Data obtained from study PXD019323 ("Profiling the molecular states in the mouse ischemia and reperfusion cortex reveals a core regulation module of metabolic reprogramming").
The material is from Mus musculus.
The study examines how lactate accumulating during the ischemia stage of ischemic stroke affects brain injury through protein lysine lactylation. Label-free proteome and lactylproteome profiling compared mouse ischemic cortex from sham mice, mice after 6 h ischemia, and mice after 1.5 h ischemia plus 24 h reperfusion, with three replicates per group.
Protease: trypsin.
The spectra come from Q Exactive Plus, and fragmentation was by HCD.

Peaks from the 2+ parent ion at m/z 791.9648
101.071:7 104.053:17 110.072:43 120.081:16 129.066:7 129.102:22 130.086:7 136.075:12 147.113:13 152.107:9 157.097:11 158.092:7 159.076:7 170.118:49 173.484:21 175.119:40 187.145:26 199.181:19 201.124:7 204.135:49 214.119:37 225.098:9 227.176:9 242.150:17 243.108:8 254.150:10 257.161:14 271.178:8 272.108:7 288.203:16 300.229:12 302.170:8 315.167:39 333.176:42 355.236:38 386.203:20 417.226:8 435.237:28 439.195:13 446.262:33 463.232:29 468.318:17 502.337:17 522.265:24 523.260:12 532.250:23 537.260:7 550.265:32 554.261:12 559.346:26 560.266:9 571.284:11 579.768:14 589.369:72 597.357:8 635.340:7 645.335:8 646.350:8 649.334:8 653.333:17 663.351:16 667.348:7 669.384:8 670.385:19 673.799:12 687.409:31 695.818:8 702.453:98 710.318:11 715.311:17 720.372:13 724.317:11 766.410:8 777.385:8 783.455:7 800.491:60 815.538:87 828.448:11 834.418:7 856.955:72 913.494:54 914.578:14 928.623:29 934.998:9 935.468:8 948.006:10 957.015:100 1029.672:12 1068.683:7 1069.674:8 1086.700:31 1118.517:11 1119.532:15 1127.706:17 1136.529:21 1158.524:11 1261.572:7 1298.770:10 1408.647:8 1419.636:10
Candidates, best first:
- VGGAGNK(hib)IIQLIEGK	highly likely
Modified residues: hydroxyisobutyrylation on K7
Calculated monoisotopic mass: 1581.9090 Da
Intensity explained: 27%
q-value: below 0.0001
Organism: Mus musculus
Precursor neutral mass: 1581.915 Da
Order taken from the database: V1-G2, G5-N6, K7-I8
Marked peaks:
  147.11 y1 +K
  204.14 y2 +G
  333.18 y3 +E
  446.26 y4 +I
  559.35 y5 +L
  687.41 y6 +Q
  800.49 y7 +I
  1127.71 y9 +K(hib)I
  1298.77 y11 +GN
  157.10 b2 +VG
  214.12 b3 +G
  130.09 y1-NH3
  315.17 y3-H2O
  670.39 y6-NH3
  439.20 b6-NH3
  653.33 b7-NH3
  766.41 b8-NH3
  129.10 a2
  783.46 precursor-NH3++
  243.11 int. AGN
  355.24 int. IIQ
  386.20 int. GNK(hib)
  468.32 int. IIQL
  101.07 Q immonium